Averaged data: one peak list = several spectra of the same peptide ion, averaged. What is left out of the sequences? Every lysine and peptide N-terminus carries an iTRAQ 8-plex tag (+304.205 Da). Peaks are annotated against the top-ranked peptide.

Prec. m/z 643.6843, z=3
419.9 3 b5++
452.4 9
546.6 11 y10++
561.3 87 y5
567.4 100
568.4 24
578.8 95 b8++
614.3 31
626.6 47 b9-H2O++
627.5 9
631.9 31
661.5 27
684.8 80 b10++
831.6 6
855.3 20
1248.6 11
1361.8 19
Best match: AEEGFFNGLVSSVIR (tentative)

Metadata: Taxon: Arabidopsis thaliana. The peptide ions were fragmented by CID. Fragments were measured at unit resolution, so match them within 0.5 m/z.